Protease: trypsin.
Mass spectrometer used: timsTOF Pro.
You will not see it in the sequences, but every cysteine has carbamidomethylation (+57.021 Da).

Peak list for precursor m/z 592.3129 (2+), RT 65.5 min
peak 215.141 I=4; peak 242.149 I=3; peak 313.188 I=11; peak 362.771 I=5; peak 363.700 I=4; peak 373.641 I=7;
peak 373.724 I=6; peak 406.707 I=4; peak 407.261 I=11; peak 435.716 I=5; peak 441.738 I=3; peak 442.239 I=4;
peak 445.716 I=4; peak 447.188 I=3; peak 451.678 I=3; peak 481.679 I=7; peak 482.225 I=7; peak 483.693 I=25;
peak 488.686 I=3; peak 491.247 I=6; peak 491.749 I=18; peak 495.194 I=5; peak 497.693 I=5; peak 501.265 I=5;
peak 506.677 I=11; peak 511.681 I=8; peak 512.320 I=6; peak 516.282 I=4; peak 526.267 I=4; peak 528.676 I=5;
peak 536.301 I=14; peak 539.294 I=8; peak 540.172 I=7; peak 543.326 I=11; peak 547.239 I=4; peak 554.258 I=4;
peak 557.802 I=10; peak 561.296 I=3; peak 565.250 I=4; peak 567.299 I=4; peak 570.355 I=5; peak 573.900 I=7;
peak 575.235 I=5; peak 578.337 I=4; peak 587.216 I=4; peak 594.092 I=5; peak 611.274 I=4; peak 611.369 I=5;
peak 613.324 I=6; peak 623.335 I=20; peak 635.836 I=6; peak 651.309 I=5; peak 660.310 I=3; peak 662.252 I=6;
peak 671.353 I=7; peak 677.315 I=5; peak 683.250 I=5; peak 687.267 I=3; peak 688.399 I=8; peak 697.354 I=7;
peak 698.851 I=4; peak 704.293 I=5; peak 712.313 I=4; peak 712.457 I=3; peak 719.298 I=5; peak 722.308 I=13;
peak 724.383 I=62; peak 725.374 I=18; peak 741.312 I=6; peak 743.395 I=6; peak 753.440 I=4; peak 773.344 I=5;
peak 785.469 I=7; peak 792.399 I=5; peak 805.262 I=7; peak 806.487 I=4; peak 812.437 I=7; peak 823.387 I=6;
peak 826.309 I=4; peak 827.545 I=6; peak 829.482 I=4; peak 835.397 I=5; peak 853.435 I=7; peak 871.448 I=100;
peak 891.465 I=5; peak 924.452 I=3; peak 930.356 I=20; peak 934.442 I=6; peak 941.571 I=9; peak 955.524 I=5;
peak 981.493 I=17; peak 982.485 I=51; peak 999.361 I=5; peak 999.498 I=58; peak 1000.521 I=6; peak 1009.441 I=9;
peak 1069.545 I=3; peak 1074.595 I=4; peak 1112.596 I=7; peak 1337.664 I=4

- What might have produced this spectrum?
  ALQFTSEFLK
Certainty: 0.99
Lower-ranked matches: nothing close

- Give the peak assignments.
  407.261: y(3)+ +FLK
536.301: y(4)+ +E
623.335: y(5)+ +S
724.383: y(6)+ +T
871.448: y(7)+ +F
999.498: y(8)+ +Q
1112.596: y(9)+ +L
313.188: b(3)+ +ALQ
561.296: b(5)+ +FT
924.452: b(8)+ +SEF
853.435: y(7)-H2O+
981.493: y(8)-H2O+
982.485: y(8)-NH3+
491.247: y(8)-H2O++
491.749: y(8)-NH3++
442.239: b(4)-H2O+
242.149: internal-LQ

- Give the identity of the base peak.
  mz=871.448; ion=y(7)+; description=the last 7 residues (FTSEFLK), charge 1+

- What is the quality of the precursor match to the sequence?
  Taking 592.3215 as the calculated m/z, the error equals -14.5 ppm.

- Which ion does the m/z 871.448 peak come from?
  The signal at m/z 871.448 corresponds to y(7)+, namely the last 7 residues (FTSEFLK), charge 1+.